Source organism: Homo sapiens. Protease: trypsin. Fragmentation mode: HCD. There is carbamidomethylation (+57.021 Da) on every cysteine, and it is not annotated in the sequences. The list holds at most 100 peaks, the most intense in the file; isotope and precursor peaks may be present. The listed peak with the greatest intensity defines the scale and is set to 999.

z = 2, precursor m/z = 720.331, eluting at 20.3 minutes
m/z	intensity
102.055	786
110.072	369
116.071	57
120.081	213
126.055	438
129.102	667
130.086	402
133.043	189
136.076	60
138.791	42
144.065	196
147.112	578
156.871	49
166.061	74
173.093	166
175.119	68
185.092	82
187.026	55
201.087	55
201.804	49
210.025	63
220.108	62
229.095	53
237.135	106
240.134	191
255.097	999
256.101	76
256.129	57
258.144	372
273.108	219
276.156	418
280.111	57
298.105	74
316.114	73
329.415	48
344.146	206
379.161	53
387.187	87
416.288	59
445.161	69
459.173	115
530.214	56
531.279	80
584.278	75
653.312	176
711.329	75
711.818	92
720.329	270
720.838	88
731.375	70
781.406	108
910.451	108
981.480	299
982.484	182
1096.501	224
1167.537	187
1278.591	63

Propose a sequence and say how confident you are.
#1 [+42.0106]-TEADAEKTFEEK (prob. 0.99)

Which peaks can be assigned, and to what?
{"255.097": "b2-H2O+", "102.055": "imm E", "129.102": "y1-H2O+", "147.112": "y1+", "276.156": "y2+", "130.086": "y1-NH3+", "258.144": "y2-H2O+", "981.480": "y8+", "720.329": "precursor++", "1096.501": "y9+", "273.108": "b2+", "120.081": "imm F", "344.146": "b3+", "144.065": "b1+", "1167.537": "y10+", "982.484": "y8+ isotope", "653.312": "y5+", "173.093": "int(EA-CO)", "459.173": "b4+", "910.451": "y7+", "781.406": "y6+", "711.818": "precursor-NH3++", "387.187": "y3-H2O+", "256.101": "b2-H2O+ isotope", "711.329": "precursor-H2O++", "584.278": "y10++", "298.105": "int(EAD-H2O)", "316.114": "int(EAD)", "1278.591": "y11-H2O+", "116.071": "a1+", "530.214": "b5+", "201.087": "int(EA)"}

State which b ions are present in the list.
b1, b2, b3, b4 and b5.

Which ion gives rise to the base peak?
You are looking at b2-H2O+ at m/z 255.097, which corresponds to the first 2 residues (TE), charge 1+ after loss of water.

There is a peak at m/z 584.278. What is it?
Identity of m/z 584.278: y10++ - the last 10 residues (ADAEKTFEEK), charge 2+.

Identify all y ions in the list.
y1, y2, y5, y6, y7, y8, y9 and y10.